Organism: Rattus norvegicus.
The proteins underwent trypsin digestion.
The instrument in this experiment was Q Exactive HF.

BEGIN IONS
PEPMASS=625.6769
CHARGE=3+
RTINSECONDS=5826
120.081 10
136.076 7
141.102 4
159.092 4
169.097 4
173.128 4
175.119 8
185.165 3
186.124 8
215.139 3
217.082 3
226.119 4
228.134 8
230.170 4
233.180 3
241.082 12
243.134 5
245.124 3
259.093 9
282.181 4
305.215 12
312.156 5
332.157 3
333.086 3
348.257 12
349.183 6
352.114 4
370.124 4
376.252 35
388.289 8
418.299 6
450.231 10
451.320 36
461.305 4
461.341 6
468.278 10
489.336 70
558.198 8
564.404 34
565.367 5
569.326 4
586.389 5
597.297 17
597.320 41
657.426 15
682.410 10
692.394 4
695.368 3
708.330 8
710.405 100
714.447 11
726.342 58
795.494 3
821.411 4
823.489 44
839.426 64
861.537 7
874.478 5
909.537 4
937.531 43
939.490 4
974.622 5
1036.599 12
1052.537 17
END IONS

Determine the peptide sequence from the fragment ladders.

Precursor neutral mass is 1874.009 Da (m/z 625.6769, charge state 3+).

For the y series, read from the C-terminus and start from water plus a proton (19.018):
y1 175.119: +156.101 = R
y3 349.183: +174.064 = possibly S + S
y4 450.231: +101.048 = T
y5 597.297: +147.066 = F
y6 726.342: +129.045 = E
y7 839.426: +113.084 = L/I
y9 1052.537: +213.111 = a gap consistent with G + R, or N + V
Step from the final y ion to the whole peptide (MH+): 822.48 = a gap that this step does not resolve

b-ion series, N-terminus onward, starting at 1.007 (a proton):
b1 468.278: +467.271 = Y with the terminal +304.21
b2 597.320: +129.042 = E
b3 710.405: +113.085 = L/I
b4 823.489: +113.084 = L/I
b5 937.531: +114.042 = N
b6 1036.599: +99.068 = V

Putting the steps together: (tmtpro)-YELLNVLEFT[174.064 Da]R. This is not a full sequence. L stands for leucine or isoleucine, which have the same mass.

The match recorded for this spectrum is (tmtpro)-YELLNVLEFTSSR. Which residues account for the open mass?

174.064 = SS (calculated 174.064)
Its calculated mass is 1874.011 Da, and the precursor gives 1874.009.

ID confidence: 0.99
Assigned peaks: imm F = 120.081, imm Y = 136.076, y1 = 175.119, internal EL-CO = 215.139, internal LN = 228.134, internal EL = 243.134, y2-NH3 = 245.124, cleaved tag = 305.215, y3-NH3 = 332.157, y3 = 349.183, y4 = 450.231, b1 = 468.278, a2 = 569.326, y5 = 597.297, b2 = 597.320, a3 = 682.410, b3-H2O = 692.394, y12-H2O²⁺ = 695.368, y6-H2O = 708.330, b3 = 710.405, y6 = 726.342, a4 = 795.494, y7-H2O = 821.411, b4 = 823.489, y7 = 839.426, a5 = 909.537, b5 = 937.531, b6 = 1036.599, y9 = 1052.537